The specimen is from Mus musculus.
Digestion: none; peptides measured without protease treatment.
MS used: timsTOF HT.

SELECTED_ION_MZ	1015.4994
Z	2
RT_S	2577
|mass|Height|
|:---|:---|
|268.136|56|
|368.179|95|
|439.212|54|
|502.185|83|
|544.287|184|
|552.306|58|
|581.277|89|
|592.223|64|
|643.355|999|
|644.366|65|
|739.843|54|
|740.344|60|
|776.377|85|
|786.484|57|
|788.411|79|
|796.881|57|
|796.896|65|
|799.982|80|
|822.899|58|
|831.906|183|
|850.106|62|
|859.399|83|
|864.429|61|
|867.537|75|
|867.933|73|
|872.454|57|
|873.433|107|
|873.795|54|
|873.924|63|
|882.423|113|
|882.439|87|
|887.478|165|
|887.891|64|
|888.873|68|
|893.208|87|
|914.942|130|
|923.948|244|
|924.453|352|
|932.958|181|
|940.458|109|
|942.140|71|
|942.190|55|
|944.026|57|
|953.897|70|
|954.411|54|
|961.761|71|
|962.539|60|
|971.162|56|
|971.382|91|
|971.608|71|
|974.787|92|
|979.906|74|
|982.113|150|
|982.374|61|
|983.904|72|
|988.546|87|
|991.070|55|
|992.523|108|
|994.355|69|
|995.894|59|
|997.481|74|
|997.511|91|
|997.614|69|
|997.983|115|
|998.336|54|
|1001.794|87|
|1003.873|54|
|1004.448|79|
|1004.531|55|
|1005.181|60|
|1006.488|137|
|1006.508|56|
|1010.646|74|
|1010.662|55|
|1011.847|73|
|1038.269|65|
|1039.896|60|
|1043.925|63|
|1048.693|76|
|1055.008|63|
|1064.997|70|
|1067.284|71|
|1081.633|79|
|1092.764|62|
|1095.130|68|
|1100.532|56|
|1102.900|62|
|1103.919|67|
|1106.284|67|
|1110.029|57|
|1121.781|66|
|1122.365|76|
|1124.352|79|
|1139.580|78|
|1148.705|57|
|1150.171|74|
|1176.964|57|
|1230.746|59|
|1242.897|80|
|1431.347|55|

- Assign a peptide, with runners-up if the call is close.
  GSGRVSVPFPDSYEIATTF [high]

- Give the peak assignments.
  b7 643.355
b18-NH3^2+ 924.453
b18-H2O^2+ 923.948
b6 544.287
b16^2+ 831.906
b18^2+ 932.958
b9 887.478
p-H2O^2+ 1006.488
y16^2+ 914.942
b17-H2O^2+ 873.433
y3 368.179
b17^2+ 882.439
int PDSYE 592.223
b17-NH3^2+ 873.924
b14^2+ 13C 740.344
b16-H2O^2+ 822.899
y5 552.306
y4 439.212
b14^2+ 739.843

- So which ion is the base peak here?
  m/z 643.355 is identified as b7, representing the first 7 residues (GSGRVSV), charge 1+.

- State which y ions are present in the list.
  y3, y4, y5 and y16.